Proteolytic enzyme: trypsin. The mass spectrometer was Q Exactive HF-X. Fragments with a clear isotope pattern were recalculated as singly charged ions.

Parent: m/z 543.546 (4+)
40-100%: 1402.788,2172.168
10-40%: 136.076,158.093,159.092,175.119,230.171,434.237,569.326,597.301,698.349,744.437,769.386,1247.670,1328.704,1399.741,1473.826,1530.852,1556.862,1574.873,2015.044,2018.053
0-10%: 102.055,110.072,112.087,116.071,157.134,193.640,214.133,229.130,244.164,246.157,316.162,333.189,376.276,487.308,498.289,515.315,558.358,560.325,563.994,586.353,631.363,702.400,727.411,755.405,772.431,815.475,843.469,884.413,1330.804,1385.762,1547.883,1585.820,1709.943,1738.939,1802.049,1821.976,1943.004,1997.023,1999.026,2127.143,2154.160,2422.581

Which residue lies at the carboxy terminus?
R = arginine.

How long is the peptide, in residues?
Number of residues: 15.

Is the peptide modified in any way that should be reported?
Yes. Modification(s): a TMT 6/10/11-plex tag on the N-terminus and a TMT 6/10/11-plex tag on K7.

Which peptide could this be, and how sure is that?
[TMT6plex]-REAWASK[TMT6plex]DATYTSAR
Certainty: confident

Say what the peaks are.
{"175.12": "y1", "246.16": "y2", "333.19": "y3", "434.24": "y4", "597.30": "y5", "698.35": "y6", "769.39": "y7", "884.41": "y8", "1328.70": "y10", "1399.74": "y11", "1585.82": "y12", "193.64": "b1^2+", "515.32": "b2", "586.35": "b3", "772.43": "b4", "843.47": "b5", "1402.79": "b8", "1473.83": "b9", "1574.87": "b10", "158.09": "y1-17", "229.13": "y2-17", "316.16": "y3-17", "498.29": "b2-17", "569.33": "b3-17", "755.41": "b4-17", "1385.76": "b8-17", "1556.86": "b10-18", "558.36": "a3", "744.44": "a4", "815.48": "a5", "560.33": "int(SK[TMT6plex]D)", "631.36": "int(ASK[TMT6plex]D)", "102.06": "imm(E)", "112.09": "imm(R-17)", "136.08": "imm(Y)", "159.09": "imm(W)", "230.17": "whole tag"}

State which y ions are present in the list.
y1, y2, y3, y4, y5, y6, y7, y8, y10, y11 and y12.